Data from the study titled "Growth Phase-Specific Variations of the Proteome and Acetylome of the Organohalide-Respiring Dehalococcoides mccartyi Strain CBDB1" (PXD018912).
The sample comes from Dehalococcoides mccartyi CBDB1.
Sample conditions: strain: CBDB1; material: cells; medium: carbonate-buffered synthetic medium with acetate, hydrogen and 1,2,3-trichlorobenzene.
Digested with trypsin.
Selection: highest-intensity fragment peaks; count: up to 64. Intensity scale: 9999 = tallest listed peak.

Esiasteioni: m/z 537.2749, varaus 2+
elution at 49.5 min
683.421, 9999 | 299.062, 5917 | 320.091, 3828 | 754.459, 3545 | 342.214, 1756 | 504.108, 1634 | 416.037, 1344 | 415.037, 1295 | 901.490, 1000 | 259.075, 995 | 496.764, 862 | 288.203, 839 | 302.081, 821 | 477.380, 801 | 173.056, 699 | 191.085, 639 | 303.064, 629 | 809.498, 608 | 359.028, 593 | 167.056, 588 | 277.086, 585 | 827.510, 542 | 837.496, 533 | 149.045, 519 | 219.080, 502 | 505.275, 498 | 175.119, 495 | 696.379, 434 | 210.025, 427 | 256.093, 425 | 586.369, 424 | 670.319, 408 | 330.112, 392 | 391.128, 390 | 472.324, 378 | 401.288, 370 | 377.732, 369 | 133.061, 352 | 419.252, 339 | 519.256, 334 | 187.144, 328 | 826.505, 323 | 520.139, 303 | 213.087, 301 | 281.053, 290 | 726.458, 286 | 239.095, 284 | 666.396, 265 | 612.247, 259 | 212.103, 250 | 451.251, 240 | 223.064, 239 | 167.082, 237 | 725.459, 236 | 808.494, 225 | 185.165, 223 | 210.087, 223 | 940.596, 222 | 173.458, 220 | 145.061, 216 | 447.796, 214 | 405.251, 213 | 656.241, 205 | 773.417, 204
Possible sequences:
1. (carb)-EM(ox)APNAIIR (0.90)
PTMs: carbamylation on the N-terminus and oxidation on M2; Monoisotopic mass: 1072.5335 Da; Mass error: +1.6 ppm; Backbone bonds with an ion: 8 of 8; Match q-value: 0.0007; Source protein: Tubulin-like protein CetZ (cetZ, A0A916NUN7); Organism: Dehalococcoides mccartyi; Neutral mass: 1072.535 Da
Identified fragments: 145.061: a1 | 173.056: b1 | 175.119: y1 | 191.085: internal-M(ox)A-CO | 212.103: internal-PN | 219.080: internal-M(ox)A | 256.093: b2-CH4SO | 288.203: y2 | 302.081: b2-H2O | 320.091: b2 | 342.214: y6²⁺ | 377.732: y7²⁺ | 391.128: b3 | 401.288: y3 | 419.252: y8-CH4SO²⁺ | 451.251: y8²⁺ | 472.324: y4 | 505.275: parent-CH4SO²⁺ | 586.369: y5 | 656.241: b6-NH3 | 666.396: y6-NH3 | 683.421: y6 | 754.459: y7 | 837.496: y8-CH4SO | 901.490: y8